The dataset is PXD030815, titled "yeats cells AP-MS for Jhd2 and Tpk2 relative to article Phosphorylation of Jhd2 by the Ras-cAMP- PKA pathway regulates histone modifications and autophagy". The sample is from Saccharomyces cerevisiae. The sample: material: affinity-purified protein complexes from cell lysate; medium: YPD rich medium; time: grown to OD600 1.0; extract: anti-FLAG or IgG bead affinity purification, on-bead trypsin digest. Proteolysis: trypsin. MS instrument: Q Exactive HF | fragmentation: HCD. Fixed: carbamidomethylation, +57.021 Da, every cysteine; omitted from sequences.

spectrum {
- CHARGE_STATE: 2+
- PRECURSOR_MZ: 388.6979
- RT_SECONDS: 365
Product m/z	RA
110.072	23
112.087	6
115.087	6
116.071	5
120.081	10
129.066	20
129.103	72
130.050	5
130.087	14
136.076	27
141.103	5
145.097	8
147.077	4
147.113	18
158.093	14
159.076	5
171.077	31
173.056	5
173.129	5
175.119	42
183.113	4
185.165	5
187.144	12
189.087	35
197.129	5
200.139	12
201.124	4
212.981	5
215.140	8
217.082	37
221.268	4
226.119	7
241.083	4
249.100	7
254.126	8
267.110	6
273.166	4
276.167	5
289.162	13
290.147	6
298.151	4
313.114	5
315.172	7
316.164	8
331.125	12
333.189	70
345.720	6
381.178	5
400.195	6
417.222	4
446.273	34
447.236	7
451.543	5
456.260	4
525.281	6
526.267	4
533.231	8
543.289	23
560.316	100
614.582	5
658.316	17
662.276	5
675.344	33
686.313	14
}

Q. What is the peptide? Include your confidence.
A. TDNIGTR, 99%

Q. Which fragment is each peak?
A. 175.119 y1+, 276.167 y2+, 333.189 y3+, 446.273 y4+, 560.316 y5+, 675.344 y6+, 217.082 b2+, 331.125 b3+, 158.093 y1-NH3+, 316.164 y3-NH3+, 543.289 y5-NH3+, 658.316 y6-NH3+, 313.114 b3-H2O+, 189.087 a2+, 159.076 internal GT, 112.087 immonium R-NH3

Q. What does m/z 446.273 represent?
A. m/z 446.273 is labelled y4+, which refers to the last 4 residues (IGTR), charge 1+.

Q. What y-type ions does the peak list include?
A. y1, y2, y3, y4, y5 and y6.

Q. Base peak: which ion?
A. Identity of m/z 560.316: y5+ - the last 5 residues (NIGTR), charge 1+.